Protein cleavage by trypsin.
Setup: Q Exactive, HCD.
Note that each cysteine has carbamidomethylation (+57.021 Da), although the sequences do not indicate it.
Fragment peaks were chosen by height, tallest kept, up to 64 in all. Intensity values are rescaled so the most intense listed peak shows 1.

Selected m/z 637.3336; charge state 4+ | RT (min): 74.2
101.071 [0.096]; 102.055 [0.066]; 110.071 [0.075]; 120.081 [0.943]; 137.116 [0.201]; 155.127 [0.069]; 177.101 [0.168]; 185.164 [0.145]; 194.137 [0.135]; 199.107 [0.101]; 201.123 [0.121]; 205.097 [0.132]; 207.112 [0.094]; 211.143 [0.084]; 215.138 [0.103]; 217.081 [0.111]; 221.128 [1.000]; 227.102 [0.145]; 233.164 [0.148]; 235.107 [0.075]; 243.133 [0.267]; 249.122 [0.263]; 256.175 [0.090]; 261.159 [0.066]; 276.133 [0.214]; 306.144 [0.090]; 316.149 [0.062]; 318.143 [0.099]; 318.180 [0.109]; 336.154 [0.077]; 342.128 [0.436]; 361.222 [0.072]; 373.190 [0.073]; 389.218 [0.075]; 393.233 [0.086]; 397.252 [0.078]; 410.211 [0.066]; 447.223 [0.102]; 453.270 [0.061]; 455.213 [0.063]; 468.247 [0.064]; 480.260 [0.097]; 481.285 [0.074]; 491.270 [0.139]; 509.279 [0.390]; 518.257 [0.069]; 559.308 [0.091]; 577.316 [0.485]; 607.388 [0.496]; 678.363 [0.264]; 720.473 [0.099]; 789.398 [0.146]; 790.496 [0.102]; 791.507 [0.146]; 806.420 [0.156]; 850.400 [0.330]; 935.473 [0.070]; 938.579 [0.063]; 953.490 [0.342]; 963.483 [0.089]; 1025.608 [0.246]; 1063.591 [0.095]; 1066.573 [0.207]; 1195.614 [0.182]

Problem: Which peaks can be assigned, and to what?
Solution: 101.07 is imm Q; 102.06 is imm E; 110.07 is imm H; 120.08 is imm F; 137.12 is y1-H2O; 155.13 is y1; 177.10 is GF-CO internal; 194.14 is b2; 199.11 is TP internal; 205.10 is GF internal; 215.14 is IE-CO internal; 217.08 is SE internal; 227.10 is PE internal; 233.16 is FI-CO internal; 243.13 is IE internal; 256.18 is y2; 261.16 is FI internal; 276.13 is FQ internal; 316.15 is SEV internal; 318.18 is GFI internal; 342.13 is PED internal; 389.22 is LFQ internal; 393.23 is y3; 410.21 is b4; 447.22 is GFIE internal; 455.21 is EVPE internal; 468.25 is y8-H2O++; 480.26 is y4; 481.29 is a5; 491.27 is b5-H2O; 509.28 is b5; 518.26 is ELFQ internal; 559.31 is y5-H2O; 577.32 is y5; 678.36 is y6; 789.40 is y7-NH3; 806.42 is y7; 850.40 is b8; 935.47 is y8-H2O; 953.49 is y8; 963.48 is b9; 1066.57 is y9; 1195.61 is y10

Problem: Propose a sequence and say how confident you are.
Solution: GK(+8.01)SEVPEDLAGFIELFQTPSHTK(+8.01) [0.99]

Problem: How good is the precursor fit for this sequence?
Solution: Using the theoretical m/z of 637.3332, one obtains an error of +0.7 ppm.

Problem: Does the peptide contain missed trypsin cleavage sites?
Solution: There are none.